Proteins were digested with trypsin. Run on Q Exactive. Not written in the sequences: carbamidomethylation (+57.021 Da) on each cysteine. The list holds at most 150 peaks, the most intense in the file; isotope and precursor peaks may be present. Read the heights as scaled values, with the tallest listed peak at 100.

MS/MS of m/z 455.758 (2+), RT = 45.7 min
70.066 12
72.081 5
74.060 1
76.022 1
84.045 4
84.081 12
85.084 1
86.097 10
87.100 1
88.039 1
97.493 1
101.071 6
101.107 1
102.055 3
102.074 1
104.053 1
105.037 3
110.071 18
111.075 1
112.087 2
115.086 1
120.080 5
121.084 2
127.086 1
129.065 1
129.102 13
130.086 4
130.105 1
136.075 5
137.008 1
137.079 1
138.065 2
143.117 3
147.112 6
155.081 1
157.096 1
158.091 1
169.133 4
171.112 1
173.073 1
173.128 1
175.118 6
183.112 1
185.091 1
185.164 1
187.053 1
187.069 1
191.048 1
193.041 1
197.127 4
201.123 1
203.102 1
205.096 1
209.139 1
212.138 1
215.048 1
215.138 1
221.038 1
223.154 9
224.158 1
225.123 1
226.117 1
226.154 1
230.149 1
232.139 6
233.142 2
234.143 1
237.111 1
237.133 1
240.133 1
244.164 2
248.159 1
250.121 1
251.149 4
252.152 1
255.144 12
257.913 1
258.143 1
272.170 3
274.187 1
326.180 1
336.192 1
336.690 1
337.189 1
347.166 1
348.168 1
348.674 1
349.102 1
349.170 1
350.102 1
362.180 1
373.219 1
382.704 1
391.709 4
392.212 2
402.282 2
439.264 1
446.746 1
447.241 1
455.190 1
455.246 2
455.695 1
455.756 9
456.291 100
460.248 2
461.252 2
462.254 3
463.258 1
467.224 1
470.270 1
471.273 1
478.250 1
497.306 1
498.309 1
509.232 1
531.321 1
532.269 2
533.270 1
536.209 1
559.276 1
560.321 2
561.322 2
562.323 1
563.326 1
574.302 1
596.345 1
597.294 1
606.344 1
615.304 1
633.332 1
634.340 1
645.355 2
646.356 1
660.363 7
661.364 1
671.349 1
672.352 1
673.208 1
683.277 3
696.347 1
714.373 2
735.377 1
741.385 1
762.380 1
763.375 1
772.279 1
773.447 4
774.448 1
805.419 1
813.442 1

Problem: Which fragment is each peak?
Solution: 72.081 = imm. V | 84.045 = imm. E-H2O | 84.081 = imm. K-NH3 | 85.084 = imm. K-NH3 M+1 | 86.097 = imm. L/I | 87.100 = imm. L/I M+1 | 101.107 = imm. K | 102.055 = imm. E | 110.071 = imm. H | 111.075 = imm. H M+1 | 112.087 = imm. R-NH3 | 129.102 = y1-H2O | 130.086 = y1-NH3 | 130.105 = y1-H2O M+1 | 147.112 = y1 | 223.154 = a2 | 224.158 = a2 M+1 | 251.149 = b2 | 252.152 = b2 M+1 | 362.180 = b3-H2O | 382.704 = b6++ | 402.282 = y3 | 447.241 = prec-NH3++ | 455.756 = prec++ | 509.232 = b4 | 531.321 = y4 | 660.363 = y5 | 661.364 = y5 M+1 | 773.447 = y6 | 774.448 = y6 M+1

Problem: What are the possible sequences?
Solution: HIEEVRK
Confidence in the match: almost certain, 98%

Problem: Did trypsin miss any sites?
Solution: 1 found, after R6.

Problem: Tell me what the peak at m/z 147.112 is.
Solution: The m/z 147.112 peak is y1, meaning the last residue (K), charge 1+.